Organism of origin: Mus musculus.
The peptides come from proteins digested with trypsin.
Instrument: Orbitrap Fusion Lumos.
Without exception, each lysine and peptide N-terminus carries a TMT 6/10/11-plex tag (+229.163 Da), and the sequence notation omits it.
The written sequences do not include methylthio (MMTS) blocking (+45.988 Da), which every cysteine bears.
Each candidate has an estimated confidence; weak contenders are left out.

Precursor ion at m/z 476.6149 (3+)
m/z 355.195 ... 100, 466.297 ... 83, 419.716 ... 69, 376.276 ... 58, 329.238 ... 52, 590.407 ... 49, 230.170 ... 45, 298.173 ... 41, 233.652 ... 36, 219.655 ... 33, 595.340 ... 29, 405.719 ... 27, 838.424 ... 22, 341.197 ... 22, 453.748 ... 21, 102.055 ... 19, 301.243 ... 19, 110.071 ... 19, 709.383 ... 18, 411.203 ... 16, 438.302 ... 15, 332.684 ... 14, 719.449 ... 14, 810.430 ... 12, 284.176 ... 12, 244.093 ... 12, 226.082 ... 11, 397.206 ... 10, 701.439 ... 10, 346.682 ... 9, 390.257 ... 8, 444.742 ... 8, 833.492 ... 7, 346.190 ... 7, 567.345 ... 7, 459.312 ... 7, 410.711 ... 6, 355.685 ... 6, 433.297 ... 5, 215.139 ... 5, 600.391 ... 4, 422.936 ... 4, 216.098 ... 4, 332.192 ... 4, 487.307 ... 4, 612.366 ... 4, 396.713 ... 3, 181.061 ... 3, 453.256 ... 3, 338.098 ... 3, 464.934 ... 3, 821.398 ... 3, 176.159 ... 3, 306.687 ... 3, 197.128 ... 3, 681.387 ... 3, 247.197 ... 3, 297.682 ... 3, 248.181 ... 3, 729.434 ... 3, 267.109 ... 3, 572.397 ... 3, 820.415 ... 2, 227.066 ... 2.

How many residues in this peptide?
Peptide length = 8 residues.

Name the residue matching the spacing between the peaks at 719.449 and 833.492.
A residue mass of 114.043, that of asparagine (N), matches the observed gap of 114.043.

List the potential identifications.
VHENEITK 99%

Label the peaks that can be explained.
376.276,y1
590.407,y3
719.449,y4
833.492,y5
329.238,b1
466.297,b2
233.652,b2^2+
595.340,b3
298.173,b3^2+
709.383,b4
355.195,b4^2+
838.424,b5
419.716,b5^2+
459.312,y2-18
572.397,y3-18
701.439,y4-18
346.190,b4-18^2+
346.682,b4-17^2+
820.415,b5-18
821.398,b5-17
410.711,b5-18^2+
411.203,b5-17^2+
301.243,a1
438.302,a2
567.345,a3
681.387,a4
810.430,a5
197.128,internal-IT-18
215.139,internal-IT
216.098,internal-EN-28
226.082,internal-EN-18
244.093,internal-EN
267.109,internal-HE
102.055,Imm-E
110.071,Imm-H
230.170,tag ion

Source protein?
Decorin (Dcn, P28654), residues 152 to 159.

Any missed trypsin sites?
There are none.

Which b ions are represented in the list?
b1, b2, b3, b4 and b5.

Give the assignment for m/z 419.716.
Assignment for m/z 419.716: b5^2+, i.e. the first 5 residues (VHENE), charge 2+.